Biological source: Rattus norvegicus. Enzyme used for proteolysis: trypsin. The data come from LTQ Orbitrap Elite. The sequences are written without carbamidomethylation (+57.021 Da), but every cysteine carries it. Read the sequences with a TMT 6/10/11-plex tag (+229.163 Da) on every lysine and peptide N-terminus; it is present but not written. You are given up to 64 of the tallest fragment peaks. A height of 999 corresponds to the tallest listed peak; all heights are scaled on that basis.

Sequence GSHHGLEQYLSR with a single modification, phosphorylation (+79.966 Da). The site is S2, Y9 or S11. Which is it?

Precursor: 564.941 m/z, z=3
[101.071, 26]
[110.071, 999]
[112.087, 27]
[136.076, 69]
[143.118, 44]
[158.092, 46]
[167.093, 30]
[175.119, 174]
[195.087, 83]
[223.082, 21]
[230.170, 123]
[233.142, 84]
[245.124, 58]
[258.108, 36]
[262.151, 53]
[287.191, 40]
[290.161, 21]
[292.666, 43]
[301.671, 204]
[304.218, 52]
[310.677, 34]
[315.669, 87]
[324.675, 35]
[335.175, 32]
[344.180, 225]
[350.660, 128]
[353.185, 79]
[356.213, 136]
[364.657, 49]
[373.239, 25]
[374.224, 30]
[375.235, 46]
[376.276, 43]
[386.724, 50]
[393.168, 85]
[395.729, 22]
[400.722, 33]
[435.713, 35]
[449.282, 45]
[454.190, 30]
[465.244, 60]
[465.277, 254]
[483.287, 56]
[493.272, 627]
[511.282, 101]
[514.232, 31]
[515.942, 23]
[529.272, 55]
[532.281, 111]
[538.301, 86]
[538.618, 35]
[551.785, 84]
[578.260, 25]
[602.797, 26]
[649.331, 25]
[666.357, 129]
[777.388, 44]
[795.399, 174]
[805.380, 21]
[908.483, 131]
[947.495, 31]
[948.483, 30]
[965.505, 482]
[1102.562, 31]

Agreement with y(6) at 795.399, y(7) at 908.483 and y(8) at 965.505 is found for S2 but not for Y9. Take y(6) at 795.399, y(7) at 908.483 and y(8) at 965.505: this evidence fits S2 and not S11. The position is S2, as in GS[+79.9663]HHGLEQYLSR.

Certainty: almost certain
Assigned peaks:
175.12  y(1)
262.15  y(2)
375.24  y(3)
538.30  y(4)
666.36  y(5)
795.40  y(6)
908.48  y(7)
965.51  y(8)
1102.56  y(9)
551.79  y(9)²⁺
287.19  b(1)
454.19  b(2)
364.66  b(4)²⁺
393.17  b(5)²⁺
514.23  b(7)²⁺
578.26  b(8)²⁺
158.09  y(1)-NH3
245.12  y(2)-NH3
649.33  y(5)-NH3
324.68  y(5)-H2O²⁺
777.39  y(6)-H2O
947.50  y(8)-H2O
948.48  y(8)-NH3
356.21  b(2)-H3PO4
493.27  b(3)-H3PO4
315.67  b(4)-H3PO4²⁺
344.18  b(5)-H3PO4²⁺
400.72  b(6)-H3PO4²⁺
465.24  b(7)-H3PO4²⁺
529.27  b(8)-H3PO4²⁺
532.28  precursor-H3PO4³⁺
167.09  HG-CO internal
195.09  HG internal
258.11  EQ internal
101.07  imm. Q
110.07  imm. H
112.09  imm. R-NH3
136.08  imm. Y
230.17  tag ion